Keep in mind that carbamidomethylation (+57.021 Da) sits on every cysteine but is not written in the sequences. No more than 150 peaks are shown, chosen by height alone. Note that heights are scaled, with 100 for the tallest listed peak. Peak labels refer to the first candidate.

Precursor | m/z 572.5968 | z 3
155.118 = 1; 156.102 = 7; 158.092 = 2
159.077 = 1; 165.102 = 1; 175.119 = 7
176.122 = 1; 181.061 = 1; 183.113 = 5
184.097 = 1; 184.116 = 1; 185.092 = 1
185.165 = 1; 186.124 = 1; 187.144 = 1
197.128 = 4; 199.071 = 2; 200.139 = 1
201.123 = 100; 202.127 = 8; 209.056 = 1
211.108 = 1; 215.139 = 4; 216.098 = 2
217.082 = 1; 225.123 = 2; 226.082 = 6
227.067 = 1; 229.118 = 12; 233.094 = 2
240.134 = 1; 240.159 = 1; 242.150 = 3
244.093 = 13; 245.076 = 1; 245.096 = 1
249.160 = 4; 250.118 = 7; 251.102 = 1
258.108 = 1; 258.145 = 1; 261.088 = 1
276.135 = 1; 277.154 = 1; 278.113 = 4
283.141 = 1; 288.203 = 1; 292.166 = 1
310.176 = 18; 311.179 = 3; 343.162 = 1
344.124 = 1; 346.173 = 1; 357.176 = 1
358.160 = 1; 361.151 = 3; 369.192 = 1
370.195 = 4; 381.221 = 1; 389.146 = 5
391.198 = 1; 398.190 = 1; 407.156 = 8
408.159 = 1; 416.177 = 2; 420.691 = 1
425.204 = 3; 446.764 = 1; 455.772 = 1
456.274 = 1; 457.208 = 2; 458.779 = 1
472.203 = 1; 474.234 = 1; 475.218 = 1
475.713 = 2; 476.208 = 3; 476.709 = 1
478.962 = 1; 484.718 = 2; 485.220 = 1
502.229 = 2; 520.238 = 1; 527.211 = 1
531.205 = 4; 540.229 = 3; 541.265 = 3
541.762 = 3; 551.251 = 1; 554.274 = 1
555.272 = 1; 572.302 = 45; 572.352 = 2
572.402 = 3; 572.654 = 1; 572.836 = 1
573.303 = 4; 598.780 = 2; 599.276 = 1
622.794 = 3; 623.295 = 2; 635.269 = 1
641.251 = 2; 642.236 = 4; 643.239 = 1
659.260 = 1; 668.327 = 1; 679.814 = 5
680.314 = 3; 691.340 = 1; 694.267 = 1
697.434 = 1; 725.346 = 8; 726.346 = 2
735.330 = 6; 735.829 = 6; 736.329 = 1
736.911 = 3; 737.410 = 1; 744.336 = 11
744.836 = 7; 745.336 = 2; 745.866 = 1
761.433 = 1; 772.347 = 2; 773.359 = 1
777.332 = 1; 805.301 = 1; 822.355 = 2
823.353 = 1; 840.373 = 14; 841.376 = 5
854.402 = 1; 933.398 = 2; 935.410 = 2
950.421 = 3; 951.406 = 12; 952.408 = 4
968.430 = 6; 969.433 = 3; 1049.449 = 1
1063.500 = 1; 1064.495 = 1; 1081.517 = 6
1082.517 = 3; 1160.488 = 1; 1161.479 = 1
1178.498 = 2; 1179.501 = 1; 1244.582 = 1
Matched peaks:
310.176  y2 +YK
425.204  y3 +D
540.229  y4 +D
668.327  y5 +K
725.346  y6 +G
840.373  y7 +D
420.691  y7++
968.430  y8 +Q
484.718  y8++
1081.517  y9 +I
541.265  y9++
1244.582  y10 +Y
622.794  y10++
679.814  y11++ +N
744.336  y12++ +E
229.118  b2 +DI
358.160  b3 +E
472.203  b4 +N
635.269  b5 +Y
292.166  y2-H2O
822.355  y7-H2O
950.421  y8-H2O
951.406  y8-NH3
475.713  y8-H2O++
476.208  y8-NH3++
1063.500  y9-H2O
735.330  y12-H2O++
735.829  y12-NH3++
211.108  b2-H2O
201.123  a2
186.124  internal GK
216.098  internal EN-CO
226.082  internal EN-H2O
242.150  internal IQ
244.093  internal EN
249.160  internal YI-CO
250.118  internal NY-CO
277.154  internal YI
278.113  internal NY
357.176  internal IEN
389.146  internal ENY-H2O
391.198  internal NYI
407.156  internal ENY
416.177  internal DGKD
520.238  internal IENY
202.127  a2 iso1
245.096  internal EN iso1
311.179  y2 iso1
408.159  internal ENY iso1
476.709  y8-NH3++ iso1
485.220  y8++ iso1
541.762  y9++ iso1
623.295  y10++ iso1
680.314  y11++ iso1
726.346  y6 iso1
736.329  y12-NH3++ iso1
744.836  y12++ iso1
745.336  y12++ iso2
823.353  y7-H2O iso1
841.376  y7 iso1
952.408  y8-NH3 iso1
969.433  y8 iso1
1064.495  y9-H2O iso1
1082.517  y9 iso1
Peptide: DIENYIQDGKDDYK [confident]
Calculated monoisotopic mass: 1714.7686 Da
Mass error: -0.0 ppm
Backbone bonds with an ion: 11 of 13
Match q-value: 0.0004
Protein's organism: Homo sapiens
Neutral mass: 1714.769 Da
Order not fixed by the main ion series: D1-I2, Y13-K14

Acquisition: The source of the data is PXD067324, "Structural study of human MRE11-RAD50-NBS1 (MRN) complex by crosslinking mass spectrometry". The sample comes from Homo sapiens. Sample details: material: purified recombinant MRN complex with ATM and DNA; strain: Expi293F (expression host); treatment: BS3 crosslinking with 80 bp dsDNA, ATP and ATM; extract: in-gel trypsin digest. Proteins were subjected to digestion with trypsin. MS/MS acquired on Orbitrap Exploris 480. The software merged each recognised isotope cluster into one peak at charge 1.